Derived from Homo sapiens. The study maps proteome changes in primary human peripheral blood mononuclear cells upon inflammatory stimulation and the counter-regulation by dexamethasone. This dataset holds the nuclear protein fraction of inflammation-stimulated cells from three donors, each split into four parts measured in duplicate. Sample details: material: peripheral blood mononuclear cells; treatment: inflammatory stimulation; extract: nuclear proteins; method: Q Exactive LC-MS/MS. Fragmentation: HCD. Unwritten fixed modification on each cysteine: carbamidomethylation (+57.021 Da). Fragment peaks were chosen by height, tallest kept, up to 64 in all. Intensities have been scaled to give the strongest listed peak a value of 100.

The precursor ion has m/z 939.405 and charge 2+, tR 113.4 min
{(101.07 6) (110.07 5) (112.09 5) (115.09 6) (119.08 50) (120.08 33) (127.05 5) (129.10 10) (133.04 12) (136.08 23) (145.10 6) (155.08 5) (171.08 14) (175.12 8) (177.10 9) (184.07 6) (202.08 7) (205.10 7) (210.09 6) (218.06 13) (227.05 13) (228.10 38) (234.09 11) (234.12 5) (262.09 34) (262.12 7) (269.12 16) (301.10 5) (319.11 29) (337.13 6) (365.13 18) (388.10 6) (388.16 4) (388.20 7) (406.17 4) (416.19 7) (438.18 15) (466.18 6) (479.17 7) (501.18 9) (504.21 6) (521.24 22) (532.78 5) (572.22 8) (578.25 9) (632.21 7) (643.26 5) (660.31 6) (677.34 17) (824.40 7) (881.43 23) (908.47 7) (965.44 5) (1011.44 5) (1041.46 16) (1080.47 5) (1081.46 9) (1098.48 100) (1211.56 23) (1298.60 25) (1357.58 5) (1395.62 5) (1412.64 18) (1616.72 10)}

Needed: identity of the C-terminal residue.
The residue is serine (S).

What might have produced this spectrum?
TCGFNSIGCGFRPGNFS [99%]

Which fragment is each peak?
[(112.09, "imm(R-NH3)"), (120.08, "imm(F)"), (133.04, "imm(C(cam))"), (155.08, "int(PG)"), (177.10, "int(GF-CO)"), (184.07, "int(NS-H2O)"), (202.08, "int(NS)"), (205.10, "int(GF)"), (218.06, "int(CG)"), (234.09, "a2"), (234.12, "int(FN-CO)"), (262.09, "b2"), (262.12, "int(FN)"), (269.12, "int(PGN)"), (301.10, "b3-H2O"), (319.11, "b3"), (365.13, "int(CGF)"), (406.17, "y4-H2O"), (416.19, "int(PGNF)"), (438.18, "a4"), (466.18, "b4"), (479.17, "int(CGFN)"), (504.21, "y5-NH3"), (521.24, "y5"), (660.31, "y6-NH3"), (677.34, "y6"), (824.40, "y7"), (881.43, "y8"), (1041.46, "y9"), (1080.47, "y10-H2O"), (1098.48, "y10"), (1211.56, "y11"), (1298.60, "y12"), (1357.58, "b12"), (1395.62, "y13-NH3"), (1412.64, "y13"), (1616.72, "y15")]

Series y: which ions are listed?
y5, y6, y7, y8, y9, y10, y11, y12, y13 and y15.

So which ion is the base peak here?
The peak at m/z 1098.48 comes from y10, that is, the last 10 residues (GCGFRPGNFS), charge 1+.

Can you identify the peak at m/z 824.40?
The peak at m/z 824.40 is y7: the last 7 residues (FRPGNFS), charge 1+.